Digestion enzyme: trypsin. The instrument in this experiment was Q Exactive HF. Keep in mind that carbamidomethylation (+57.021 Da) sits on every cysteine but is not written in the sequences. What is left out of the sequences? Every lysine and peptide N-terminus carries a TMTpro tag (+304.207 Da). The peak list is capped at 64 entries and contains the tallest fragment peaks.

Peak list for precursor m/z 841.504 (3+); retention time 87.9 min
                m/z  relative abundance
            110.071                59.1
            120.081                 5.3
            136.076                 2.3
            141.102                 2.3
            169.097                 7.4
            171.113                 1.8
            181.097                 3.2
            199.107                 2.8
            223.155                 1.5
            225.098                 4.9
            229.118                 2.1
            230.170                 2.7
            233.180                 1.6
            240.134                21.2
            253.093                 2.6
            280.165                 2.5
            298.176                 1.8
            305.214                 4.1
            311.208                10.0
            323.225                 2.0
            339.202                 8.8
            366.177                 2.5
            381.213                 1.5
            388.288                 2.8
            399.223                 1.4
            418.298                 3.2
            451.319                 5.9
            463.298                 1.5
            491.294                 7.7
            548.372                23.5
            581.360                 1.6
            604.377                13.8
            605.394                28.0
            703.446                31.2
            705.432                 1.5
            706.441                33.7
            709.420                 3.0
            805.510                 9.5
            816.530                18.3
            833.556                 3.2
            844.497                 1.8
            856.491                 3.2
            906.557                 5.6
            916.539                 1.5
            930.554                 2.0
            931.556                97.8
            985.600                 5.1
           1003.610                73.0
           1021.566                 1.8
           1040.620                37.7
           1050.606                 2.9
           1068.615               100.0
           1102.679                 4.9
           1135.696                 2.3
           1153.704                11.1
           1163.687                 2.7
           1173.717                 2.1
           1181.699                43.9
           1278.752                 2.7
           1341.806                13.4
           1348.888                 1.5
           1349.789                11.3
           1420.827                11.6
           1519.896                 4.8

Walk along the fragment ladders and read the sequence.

Since the precursor at m/z 841.504 has charge 3+, its neutral mass is 2521.490 Da.

The y-ion series, read from the C-terminus, with a start of 19.018 (water plus a proton):
y1 451.319: +432.301 = K(+304.21)
y2 548.372: +97.053 = P
y3 605.394: +57.022 = G
y4 706.441: +101.047 = T
y5 805.510: +99.069 = V
y6 906.557: +101.047 = T
y7 1003.610: +97.053 = P
y8 1102.679: +99.069 = V
y9 1173.717: +71.038 = A
y11 1341.806: +168.089 = maybe A + P; order not shown
Last y ion to whole peptide (MH+): 1180.69 = an unread stretch

b series from the N-terminal end, starting value H+ (1.007):
b1 491.294: +490.287 = W with the terminal +304.21
b2 604.377: +113.083 = L/I
b3 703.446: +99.069 = V
b4 816.530: +113.084 = L/I
b5 931.556: +115.026 = D
b6 1068.615: +137.059 = H
b7 1181.699: +113.084 = L/I
b8 1278.752: +97.053 = P
b9 1349.789: +71.037 = A
b10 1420.827: +71.038 = A
b11 1519.896: +99.069 = V

For the matched peptide, WLVIDHIPAAVPTVTGPK, the calculated mass is 2521.492 Da. The masses do not tell L from I, so that choice is not read from the ladders.

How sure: 99%
Matched peaks: 1068.615 [b6]; 931.556 [b5]; 1003.610 [y7]; 110.071 [imm(H)]; 1181.699 [b7]; 1040.620 [a6]; 706.441 [y4]; 703.446 [b3]; 605.394 [y3]; 548.372 [y2]; 240.134 [internal-PAA]; 816.530 [b4]; 604.377 [b2]; 1341.806 [y11]; 1420.827 [b10]; 1349.789 [b9]; 1153.704 [a7]; 805.510 [y5]; 339.202 [internal-PAAV]; 491.294 [b1]; 169.097 [internal-PA]; 451.319 [y1]; 906.557 [y6]; 985.600 [y7-18]; 225.098 [internal-DH-28]; 1102.679 [y8]; 1519.896 [b11]; 305.214 [intact tag]; 181.097 [internal-PT-18]; 1050.606 [b6-18]; 199.107 [internal-PT]; 1278.752 [b8]; 1163.687 [b7-18]; 253.093 [internal-DH]; 280.165 [internal-VPT-18]; 366.177 [internal-IDH]; 141.102 [internal-PA-28]; 1173.717 [y9]; 229.118 [internal-ID]; 298.176 [internal-VPT]; 171.113 [internal-AV]; 463.298 [a1]; 399.223 [internal-PTVT]